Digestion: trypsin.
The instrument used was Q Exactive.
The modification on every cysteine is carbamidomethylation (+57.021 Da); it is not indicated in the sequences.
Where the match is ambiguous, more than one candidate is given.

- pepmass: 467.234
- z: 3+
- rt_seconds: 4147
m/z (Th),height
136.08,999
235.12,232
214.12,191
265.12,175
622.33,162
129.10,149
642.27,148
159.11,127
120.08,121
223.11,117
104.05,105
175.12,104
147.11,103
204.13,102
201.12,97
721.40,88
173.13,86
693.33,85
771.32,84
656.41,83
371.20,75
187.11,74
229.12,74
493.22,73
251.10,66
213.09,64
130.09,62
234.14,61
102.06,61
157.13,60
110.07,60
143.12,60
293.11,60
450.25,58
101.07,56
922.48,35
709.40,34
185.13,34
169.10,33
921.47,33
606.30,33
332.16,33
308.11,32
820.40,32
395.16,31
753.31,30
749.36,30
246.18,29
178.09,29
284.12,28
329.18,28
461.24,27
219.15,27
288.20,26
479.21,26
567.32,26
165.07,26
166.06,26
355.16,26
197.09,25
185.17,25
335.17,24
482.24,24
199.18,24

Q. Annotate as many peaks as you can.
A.
- 136.08: immonium Y
- 129.10: y1-H2O
- 223.11: a2
- 147.11: y1
- 371.20: y3
- 251.10: b2
- 130.09: y1-NH3
- 234.14: y2
- 102.06: immonium E
- 110.07: immonium H
- 450.25: y4-H2O
- 922.48: y9 isotope
- 709.40: y7
- 921.47: y9
- 332.16: b3-H2O
- 284.12: internal PDA
- 461.24: y9^2+
- 479.21: b4
- 567.32: y5
- 355.16: internal PDAA

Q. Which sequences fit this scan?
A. YSVEPDAAVPHSK
Chance of being right: 0.99

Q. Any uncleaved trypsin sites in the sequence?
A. No missed sites.

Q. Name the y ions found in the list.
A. y1, y2, y3, y5, y7 and y9.